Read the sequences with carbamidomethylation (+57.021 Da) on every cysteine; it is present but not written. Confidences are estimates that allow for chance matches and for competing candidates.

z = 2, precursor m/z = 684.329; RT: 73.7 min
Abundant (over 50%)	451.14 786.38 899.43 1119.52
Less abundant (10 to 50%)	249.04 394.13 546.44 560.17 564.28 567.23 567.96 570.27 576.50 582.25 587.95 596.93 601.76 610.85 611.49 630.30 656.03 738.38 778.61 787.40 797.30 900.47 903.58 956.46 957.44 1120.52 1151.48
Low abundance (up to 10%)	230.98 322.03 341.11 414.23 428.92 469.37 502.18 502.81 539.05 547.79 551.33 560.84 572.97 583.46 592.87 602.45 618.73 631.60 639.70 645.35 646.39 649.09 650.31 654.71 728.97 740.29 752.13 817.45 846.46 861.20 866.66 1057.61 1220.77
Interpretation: SEGPMKGVLGYTE [0.99]
Modifications: none | Share of listed intensity explained: 61% | Bonds covered: 9 of 12 | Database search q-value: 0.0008 | Neutral mass: 1366.643 Da | Specificity: one end was not made by the enzyme | Order taken from the database: S1-E2, P4-M5, G7-V8
Matched peaks: 230.98 -> y2-H2O+, 249.04 -> y2+, 394.13 -> y3-H2O+, 451.14 -> y4-H2O+, 469.37 -> y4+, 502.18 -> b5+, 547.79 -> y10++, 564.28 -> y5-H2O+, 576.50 -> y11++, 582.25 -> y5+, 610.85 -> b12++, 630.30 -> b6+, 738.38 -> y7+, 786.38 -> b8+, 787.40 -> b8+ 13C, 899.43 -> b9+, 900.47 -> b9+ 13C, 956.46 -> b10+, 957.44 -> b10+ 13C, 1119.52 -> b11+, 1120.52 -> b11+ 13C, 1151.48 -> y11+, 1220.77 -> b12+

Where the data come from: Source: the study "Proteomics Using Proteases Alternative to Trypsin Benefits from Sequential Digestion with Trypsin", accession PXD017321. The sample derives from Schizosaccharomyces pombe OY26. Sample details: strain: oy26; material: whole cell lysate; extract: in-gel digest with AspN. The sample was digested using Asp-N. Spectra were recorded on LTQ Orbitrap Elite using CID fragmentation. Expect fragment mass errors of up to 0.5 m/z.